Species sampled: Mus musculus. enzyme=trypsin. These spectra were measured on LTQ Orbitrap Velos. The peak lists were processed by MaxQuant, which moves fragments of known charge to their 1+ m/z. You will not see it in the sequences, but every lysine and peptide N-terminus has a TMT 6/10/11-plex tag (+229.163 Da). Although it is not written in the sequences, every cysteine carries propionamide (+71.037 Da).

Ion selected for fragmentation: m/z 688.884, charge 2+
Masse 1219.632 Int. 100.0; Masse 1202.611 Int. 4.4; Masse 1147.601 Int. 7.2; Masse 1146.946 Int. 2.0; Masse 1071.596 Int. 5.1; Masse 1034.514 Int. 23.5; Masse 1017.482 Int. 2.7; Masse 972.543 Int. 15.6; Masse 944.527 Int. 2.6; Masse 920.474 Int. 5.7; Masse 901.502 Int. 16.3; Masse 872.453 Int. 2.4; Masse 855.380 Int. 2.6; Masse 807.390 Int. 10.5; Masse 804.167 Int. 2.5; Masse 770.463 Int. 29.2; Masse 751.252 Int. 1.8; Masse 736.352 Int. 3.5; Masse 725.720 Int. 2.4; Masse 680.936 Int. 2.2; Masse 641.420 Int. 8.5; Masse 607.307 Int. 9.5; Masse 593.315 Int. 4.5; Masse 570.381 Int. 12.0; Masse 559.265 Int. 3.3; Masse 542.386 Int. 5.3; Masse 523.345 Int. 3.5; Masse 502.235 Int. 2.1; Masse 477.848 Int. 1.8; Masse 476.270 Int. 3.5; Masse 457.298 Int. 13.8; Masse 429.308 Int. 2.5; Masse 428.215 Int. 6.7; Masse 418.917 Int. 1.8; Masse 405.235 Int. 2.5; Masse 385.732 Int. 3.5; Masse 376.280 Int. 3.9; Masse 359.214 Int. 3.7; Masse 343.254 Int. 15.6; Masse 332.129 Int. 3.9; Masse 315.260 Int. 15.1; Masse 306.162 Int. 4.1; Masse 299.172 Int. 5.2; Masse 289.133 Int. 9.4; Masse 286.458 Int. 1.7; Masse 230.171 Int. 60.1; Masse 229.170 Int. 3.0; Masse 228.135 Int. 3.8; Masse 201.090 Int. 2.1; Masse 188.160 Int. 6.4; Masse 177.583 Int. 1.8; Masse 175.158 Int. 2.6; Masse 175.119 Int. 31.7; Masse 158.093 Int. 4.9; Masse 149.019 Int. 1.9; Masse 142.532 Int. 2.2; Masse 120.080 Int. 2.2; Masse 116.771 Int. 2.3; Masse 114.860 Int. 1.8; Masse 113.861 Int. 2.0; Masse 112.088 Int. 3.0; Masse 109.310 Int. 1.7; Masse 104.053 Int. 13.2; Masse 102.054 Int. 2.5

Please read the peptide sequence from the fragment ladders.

Given a precursor m/z of 688.884 and a charge of 2+, the neutral mass equals 1375.753 Da.

Reading the y ions from the C-terminus, with water plus a proton (19.018) as the start:
y1 175.119: +156.101 = R
y2 306.162: +131.043 = M
y3 405.235: +99.073 = V
y4 476.270: +71.035 = A
y5 607.307: +131.037 = M
y6 736.352: +129.045 = E
y7 807.390: +71.038 = A
y8 920.474: +113.084 = L/I
y9 1034.514: +114.040 = N
Gap from the last y ion to MH+: 342.25 = L/I with the terminal +229.16

b series (read from the N-terminus; start 1.007, a proton):
b1 343.254: +342.247 = L/I with the terminal +229.16
b2 457.298: +114.044 = N
b3 570.381: +113.083 = L/I
b4 641.420: +71.039 = A
b5 770.463: +129.043 = E
b6 901.502: +131.039 = M
b7 972.543: +71.041 = A
b8 1071.596: +99.053 = V
What is left from the last b ion to MH+ less water: 287.15 = maybe M + R; order not shown

Match = INIAEMAVMR, mass (calc.) = 1375.752 Da. The mass differences alone cannot distinguish L from I.

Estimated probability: 99%
Fragment matches: 102.05 E immonium; 104.05 M immonium; 112.09 R-NH3 immonium; 158.09 y1-NH3; 175.12 y1; 228.14 int(NI); 230.17 tag ion; 289.13 y2-NH3; 299.17 int(NIA); 306.16 y2; 315.26 a1; 332.13 int(AEM); 343.25 b1; 405.24 y3; 428.22 int(NIAE); 429.31 a2; 457.30 b2; 476.27 y4; 542.39 a3; 570.38 b3; 607.31 y5; 641.42 b4; 736.35 y6; 770.46 b5; 807.39 y7; 901.50 b6; 920.47 y8; 972.54 b7; 1017.48 y9-NH3; 1034.51 y9; 1071.60 b8